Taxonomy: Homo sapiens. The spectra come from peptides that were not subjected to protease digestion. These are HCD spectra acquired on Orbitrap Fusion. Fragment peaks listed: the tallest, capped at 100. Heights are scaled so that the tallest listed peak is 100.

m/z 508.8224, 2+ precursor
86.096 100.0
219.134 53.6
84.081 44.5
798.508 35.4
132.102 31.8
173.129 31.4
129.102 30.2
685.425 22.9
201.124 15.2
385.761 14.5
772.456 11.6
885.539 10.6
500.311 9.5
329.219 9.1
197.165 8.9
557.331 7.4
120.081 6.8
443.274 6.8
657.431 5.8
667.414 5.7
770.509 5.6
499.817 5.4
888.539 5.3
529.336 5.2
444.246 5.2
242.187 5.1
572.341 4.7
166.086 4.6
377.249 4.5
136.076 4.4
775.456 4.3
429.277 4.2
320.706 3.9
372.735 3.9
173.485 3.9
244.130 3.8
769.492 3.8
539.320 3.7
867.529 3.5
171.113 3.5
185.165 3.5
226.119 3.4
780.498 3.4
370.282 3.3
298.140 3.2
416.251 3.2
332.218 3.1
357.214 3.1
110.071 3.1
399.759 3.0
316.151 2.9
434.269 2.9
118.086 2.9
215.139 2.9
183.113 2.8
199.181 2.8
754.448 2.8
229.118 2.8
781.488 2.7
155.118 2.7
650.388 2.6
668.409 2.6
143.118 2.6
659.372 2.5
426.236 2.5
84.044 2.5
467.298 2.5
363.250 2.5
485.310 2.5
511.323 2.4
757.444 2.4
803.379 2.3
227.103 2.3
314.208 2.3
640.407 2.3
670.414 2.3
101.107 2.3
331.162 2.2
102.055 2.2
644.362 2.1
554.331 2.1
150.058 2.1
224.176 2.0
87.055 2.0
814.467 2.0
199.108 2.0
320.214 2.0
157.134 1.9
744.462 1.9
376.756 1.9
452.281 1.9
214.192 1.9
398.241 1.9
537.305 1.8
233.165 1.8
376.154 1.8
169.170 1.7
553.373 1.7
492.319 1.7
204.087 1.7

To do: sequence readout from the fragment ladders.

The precursor appears at m/z 508.8224 with charge 2+; its neutral mass is 1015.630 Da.

y series, reading in from the C-terminus, initial value water plus a proton (19.018):
y1 132.102: +113.084 = L/I
y2 219.134: +87.032 = S
y3 332.218: +113.084 = L/I
y? 775.456: +443.238 = a stretch of undetermined residues
y? 888.539: +113.083 = L/I
Subtract the last y ion from the whole peptide (MH+): 128.10 = K

b series from the N-terminal end, starting value H+ (1.007):
b2 242.187: +241.180 = a gap consistent with K + L/I
b3 370.282: +128.095 = K
b4 485.310: +115.028 = D
b5 572.341: +87.031 = S
b6 685.425: +113.084 = L/I
b7 798.508: +113.083 = L/I
b8 885.539: +87.031 = S
MH+ less water exceeds the last b ion by 113.09, corresponding to L/I

The peptide comes out as KLKDSILSI, calculated mass 1015.628 Da. The masses do not tell L from I, so that choice is not read from the ladders.

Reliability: near certain
Labelled peaks: 132.102: y_1, 219.134: y_2, 332.218: y_3, 775.456: y_7, 888.539: y_8, 242.187: b_2, 370.282: b_3, 485.310: b_4, 572.341: b_5, 685.425: b_6, 798.508: b_7, 399.759: b_7++, 885.539: b_8, 443.274: b_8++, 201.124: y_2-H2O, 314.208: y_3-H2O, 757.444: y_7-H2O, 224.176: b_2-H2O, 467.298: b_4-H2O, 554.331: b_5-H2O, 667.414: b_6-H2O, 780.498: b_7-H2O, 781.488: b_7-NH3, 867.529: b_8-H2O, 434.269: b_8-H2O++, 101.107: a_1, 214.192: a_2, 657.431: a_6, 770.509: a_7, 499.817: precursor-H2O++, 500.311: precursor-NH3++, 244.130: internal-KD, 298.140: internal-DSI-H2O, 316.151: internal-DSI, 331.162: internal-KDS, 357.214: internal-LKD, 444.246: internal-LKDS, 84.081: imm(K-NH3), 86.096: imm(L/I)